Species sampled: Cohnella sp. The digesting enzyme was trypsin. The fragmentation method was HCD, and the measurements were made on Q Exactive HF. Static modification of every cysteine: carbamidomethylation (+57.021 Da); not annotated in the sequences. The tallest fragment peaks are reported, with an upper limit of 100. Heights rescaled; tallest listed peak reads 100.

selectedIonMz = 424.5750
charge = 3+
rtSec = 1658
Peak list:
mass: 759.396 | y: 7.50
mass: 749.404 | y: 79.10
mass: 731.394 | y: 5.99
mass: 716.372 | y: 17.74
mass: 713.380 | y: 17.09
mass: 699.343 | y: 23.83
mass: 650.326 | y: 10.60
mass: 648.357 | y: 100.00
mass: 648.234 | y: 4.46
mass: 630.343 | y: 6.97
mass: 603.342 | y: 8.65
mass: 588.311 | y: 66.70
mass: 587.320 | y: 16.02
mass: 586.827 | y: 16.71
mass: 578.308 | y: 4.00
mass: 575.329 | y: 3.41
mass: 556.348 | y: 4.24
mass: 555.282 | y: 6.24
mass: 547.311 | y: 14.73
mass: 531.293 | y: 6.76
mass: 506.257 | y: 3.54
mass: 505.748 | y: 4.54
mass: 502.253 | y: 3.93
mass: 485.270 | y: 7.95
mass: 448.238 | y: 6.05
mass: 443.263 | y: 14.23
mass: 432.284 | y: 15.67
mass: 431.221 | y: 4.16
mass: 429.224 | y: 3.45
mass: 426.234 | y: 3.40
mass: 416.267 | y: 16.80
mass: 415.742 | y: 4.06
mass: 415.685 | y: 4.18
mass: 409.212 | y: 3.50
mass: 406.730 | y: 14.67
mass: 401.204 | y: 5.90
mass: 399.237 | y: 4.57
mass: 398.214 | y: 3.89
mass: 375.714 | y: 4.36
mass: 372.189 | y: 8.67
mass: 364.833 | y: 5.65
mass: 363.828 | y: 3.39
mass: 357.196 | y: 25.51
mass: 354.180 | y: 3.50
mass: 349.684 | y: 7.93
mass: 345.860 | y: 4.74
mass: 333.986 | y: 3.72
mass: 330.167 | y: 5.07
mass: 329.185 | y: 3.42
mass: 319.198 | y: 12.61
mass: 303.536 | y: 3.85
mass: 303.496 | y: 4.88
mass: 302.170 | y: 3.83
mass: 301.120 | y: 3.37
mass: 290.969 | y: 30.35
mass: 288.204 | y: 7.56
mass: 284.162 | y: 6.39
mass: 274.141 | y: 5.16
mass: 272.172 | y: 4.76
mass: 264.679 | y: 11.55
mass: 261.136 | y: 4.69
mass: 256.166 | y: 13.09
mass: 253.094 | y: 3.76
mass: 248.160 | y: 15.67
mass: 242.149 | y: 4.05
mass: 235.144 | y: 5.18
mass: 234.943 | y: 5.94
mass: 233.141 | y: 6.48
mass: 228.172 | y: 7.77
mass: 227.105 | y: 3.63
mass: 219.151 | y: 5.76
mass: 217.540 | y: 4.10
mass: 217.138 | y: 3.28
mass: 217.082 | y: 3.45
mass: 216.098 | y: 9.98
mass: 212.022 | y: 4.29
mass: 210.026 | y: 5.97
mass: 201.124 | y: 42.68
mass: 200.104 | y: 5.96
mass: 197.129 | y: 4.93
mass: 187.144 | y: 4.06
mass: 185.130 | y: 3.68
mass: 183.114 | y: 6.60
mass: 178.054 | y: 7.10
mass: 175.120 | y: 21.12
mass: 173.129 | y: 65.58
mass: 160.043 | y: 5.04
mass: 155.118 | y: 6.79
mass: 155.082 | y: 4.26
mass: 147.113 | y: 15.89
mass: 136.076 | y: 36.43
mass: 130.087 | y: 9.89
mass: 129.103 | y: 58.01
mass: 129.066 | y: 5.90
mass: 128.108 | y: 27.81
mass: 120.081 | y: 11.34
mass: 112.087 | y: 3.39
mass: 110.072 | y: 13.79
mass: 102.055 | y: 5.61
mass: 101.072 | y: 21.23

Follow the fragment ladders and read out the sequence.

The precursor at m/z 424.5750, charge 3+, has a neutral mass of 1270.703 Da.

For the y series, read from the C-terminus and start from water plus a proton (19.018):
y1 175.120: +156.102 = R
y2 288.204: +113.084 = L/I
y3 416.267: +128.063 = Q
y4 531.293: +115.026 = D
y5 588.311: +57.018 = G
y6 716.372: +128.061 = Q
Mass difference, last y ion to MH+: 555.34 = a gap (residues unknown)

We read the b series from the N-terminus, starting from a proton (1.007):
b2 228.172: +227.165 = tentatively K + V, order unknown
b4 443.263: +215.091 = tentatively N + T, or Q + S, order unknown
b5 556.348: +113.085 = L/I

Combined: {227.165}{215.091}LQGDQLR. These steps give only the mass of each gap. Any L could be I.

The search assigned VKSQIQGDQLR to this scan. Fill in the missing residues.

- VK: calculated 227.163, observed 227.165
- SQ: calculated 215.091, observed 215.091
The whole peptide comes to 1270.699 Da, against 1270.703 measured.

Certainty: very strong
Interpreted peaks: 588.311 y5 | 699.343 y6-NH3 | 101.072 immonium Q | 175.120 y1 | 716.372 y6 | 416.267 y3 | 586.827 y10 2+ | 443.263 b4 | 349.684 y6-H2O 2+ | 228.172 b2 | 288.204 y2 | 531.293 y4 | 399.237 y3-NH3 | 556.348 b5 | 578.308 y10-NH3 2+ | 426.234 b4-NH3 | 112.087 immonium R-NH3